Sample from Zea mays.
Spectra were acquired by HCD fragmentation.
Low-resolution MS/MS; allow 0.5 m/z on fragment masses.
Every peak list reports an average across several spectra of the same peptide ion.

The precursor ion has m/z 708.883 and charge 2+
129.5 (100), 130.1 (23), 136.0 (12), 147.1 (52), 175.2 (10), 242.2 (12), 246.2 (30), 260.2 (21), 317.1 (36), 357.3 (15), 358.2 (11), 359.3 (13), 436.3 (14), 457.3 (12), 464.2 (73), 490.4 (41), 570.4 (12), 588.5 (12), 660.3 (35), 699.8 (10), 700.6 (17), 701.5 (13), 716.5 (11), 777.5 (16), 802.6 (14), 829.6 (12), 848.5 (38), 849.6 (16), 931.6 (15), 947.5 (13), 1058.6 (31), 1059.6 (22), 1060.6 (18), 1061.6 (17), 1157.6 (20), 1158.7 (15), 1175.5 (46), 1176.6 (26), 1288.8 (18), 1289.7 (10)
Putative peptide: KLDEETLNDVIK [99%]
Modifications: none
Theoretical neutral mass: 1415.7508 Da
Intensity explained: 49%
Bonds covered: 10 of 11
Residues whose order the peaks leave open: N8-D9
Peak identities:
129.5 100 ?
130.1 23 y1-NH3
136.0 12 ?
147.1 52 y1
175.2 10 ?
242.2 12 b2
246.2 30 ?
260.2 21 y2
317.1 36 ?
357.3 15 b3
358.2 11 ?
359.3 13 y3
436.3 14 ?
457.3 12 y4-NH3 or y8-H2O^2
464.2 73 ?
490.4 41 ?
570.4 12 y5-H2O
588.5 12 y5
660.3 35 ?
699.8 10 p-H2O^2
700.6 17 ?
701.5 13 y6
716.5 11 b6
777.5 16 ?
802.6 14 y7
829.6 12 b7
848.5 38 ?
849.6 16 ?
931.6 15 y8
947.5 13 ?
1058.6 31 b9
1059.6 22 b9 iso1
1060.6 18 y9
1061.6 17 ?
1157.6 20 b10
1158.7 15 b10 iso1
1175.5 46 y10
1176.6 26 y10 iso1
1288.8 18 y11
1289.7 10 y11 iso1